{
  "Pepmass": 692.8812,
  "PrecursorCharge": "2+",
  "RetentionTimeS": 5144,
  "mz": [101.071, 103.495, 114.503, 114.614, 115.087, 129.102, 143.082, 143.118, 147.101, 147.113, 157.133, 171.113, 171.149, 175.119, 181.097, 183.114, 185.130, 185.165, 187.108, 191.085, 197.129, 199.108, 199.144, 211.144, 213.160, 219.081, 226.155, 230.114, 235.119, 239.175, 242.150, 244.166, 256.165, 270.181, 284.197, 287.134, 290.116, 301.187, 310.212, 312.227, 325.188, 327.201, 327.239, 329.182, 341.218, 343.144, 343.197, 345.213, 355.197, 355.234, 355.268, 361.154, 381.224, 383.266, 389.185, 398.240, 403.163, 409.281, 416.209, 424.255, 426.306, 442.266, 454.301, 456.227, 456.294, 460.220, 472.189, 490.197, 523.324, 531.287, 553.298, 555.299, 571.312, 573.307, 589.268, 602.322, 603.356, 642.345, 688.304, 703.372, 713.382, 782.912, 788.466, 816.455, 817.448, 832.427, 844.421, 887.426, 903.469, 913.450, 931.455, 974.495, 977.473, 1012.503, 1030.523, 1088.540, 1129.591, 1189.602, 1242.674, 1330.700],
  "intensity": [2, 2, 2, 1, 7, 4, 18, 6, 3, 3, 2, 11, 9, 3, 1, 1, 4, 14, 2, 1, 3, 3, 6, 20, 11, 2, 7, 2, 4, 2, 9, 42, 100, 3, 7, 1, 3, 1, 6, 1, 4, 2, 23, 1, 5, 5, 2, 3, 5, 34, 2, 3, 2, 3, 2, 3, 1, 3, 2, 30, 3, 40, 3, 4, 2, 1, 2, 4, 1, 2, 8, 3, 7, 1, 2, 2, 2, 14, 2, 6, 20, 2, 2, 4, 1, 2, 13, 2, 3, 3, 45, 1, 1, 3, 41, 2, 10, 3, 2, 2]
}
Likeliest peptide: AALVVSMAAEPTPK
Estimated probability: 99%
PTMs: none; Elemental formula: C61H105N15O19S; Error: +3.4 ppm; Intensity explained: 77%; Bonds covered: 12 of 13; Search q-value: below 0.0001; Protein match: Fungal lipase-type domain-containing protein (CHLRE_09g390615v5, A0A2K3DE56); Observed mass: 1383.748 Da
Matched peaks:
m/z 147.113: y1
m/z 244.166: y2
m/z 345.213: y3
m/z 442.266: y4
m/z 571.312: y5
m/z 642.345: y6
m/z 713.382: y7
m/z 844.421: y8
m/z 931.455: y9
m/z 1030.523: y10
m/z 1129.591: y11
m/z 1242.674: y12
m/z 143.082: b2
m/z 256.165: b3
m/z 355.234: b4
m/z 454.301: b5
m/z 129.102: y1-18
m/z 226.155: y2-18
m/z 327.201: y3-18
m/z 424.255: y4-18
m/z 553.298: y5-18
m/z 913.450: y9-18
m/z 523.324: b6-18
m/z 115.087: a2
m/z 327.239: a4
m/z 426.306: a5
m/z 157.133: internal AL-28
m/z 171.113: internal PT-28
m/z 171.149: internal VV-28
m/z 181.097: internal PT-18
m/z 185.130: internal AL
m/z 185.165: internal LV-28
m/z 187.108: internal VS
m/z 191.085: internal SM-28
m/z 199.108: internal PT
m/z 199.144: internal VV
m/z 213.160: internal LV
m/z 219.081: internal SM
m/z 284.197: internal ALV
m/z 290.116: internal SMA
m/z 312.227: internal LVV
m/z 361.154: internal SMAA
m/z 383.266: internal ALVV
m/z 389.185: internal VSMA
m/z 403.163: internal MAAE

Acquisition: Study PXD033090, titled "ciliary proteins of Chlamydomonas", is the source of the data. The sample was obtained from Chlamydomonas reinhardtii. Recorded for this sample: strain: 21gr (CC-1690, mt+); genotype: wild type; material: cilia. The digestion used trypsin. MS2 spectra: HCD, acquired on Q Exactive HF.